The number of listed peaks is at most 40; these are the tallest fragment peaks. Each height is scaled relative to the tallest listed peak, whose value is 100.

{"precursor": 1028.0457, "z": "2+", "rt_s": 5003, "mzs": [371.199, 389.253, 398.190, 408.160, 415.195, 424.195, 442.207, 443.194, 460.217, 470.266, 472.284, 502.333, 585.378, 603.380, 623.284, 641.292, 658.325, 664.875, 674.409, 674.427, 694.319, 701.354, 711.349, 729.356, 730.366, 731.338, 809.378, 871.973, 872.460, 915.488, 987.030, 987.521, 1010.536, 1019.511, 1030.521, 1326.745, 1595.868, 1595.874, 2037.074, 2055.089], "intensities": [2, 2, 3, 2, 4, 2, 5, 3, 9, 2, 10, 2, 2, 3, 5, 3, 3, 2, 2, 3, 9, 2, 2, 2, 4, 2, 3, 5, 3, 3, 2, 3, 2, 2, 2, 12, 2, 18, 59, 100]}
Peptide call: QPSFPTAPAQNEIATLTIR 99%
PTMs: none | Calculated monoisotopic mass: 2054.0797 Da | Precursor error: -1.4 ppm | Explained intensity: 59% | Bond coverage: 9 of 18 | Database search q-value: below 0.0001 | Protein: Carbamoyl phosphate synthase arginine-specific small chain (arg5, O60060) | Position in protein: 33-51 | Order not fixed by the main ion series: Q1-P2, P5-T6, P8-I13, T17-R19
Peak labels: y3 at 389.253; y4 at 502.333; y5 at 603.380; y6 at 674.427; y12 at 1326.745; y15 at 1595.874; y16(2+) at 871.973; y17(2+) at 915.488; b4 at 460.217; b6 at 658.325; b7 at 729.356; y5-18 at 585.378; b4-18 at 442.207; b4-17 at 443.194; b6-17 at 641.292; b7-18 at 711.349; b8-17 at 809.378; parent at 2055.089

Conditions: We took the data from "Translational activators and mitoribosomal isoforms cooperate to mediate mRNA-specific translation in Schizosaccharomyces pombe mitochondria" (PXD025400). This one is from Schizosaccharomyces pombe 927. The study identifies translational activators (Cbp7, Cbp8) and partners controlling Cytb and Cox1 synthesis in fission yeast mitochondria. cMyc-tagged Cbp7, Mrh5 and Ppr4 were immunoprecipitated from mitochondrial extracts, with an untagged wild type as control, and co-purifying proteins were identified by LC-MS/MS. Sample conditions: material: mitochondria; extract: anti-cMyc immunoprecipitate. Digestion: trypsin. For these measurements the instrument was timsTOF Pro.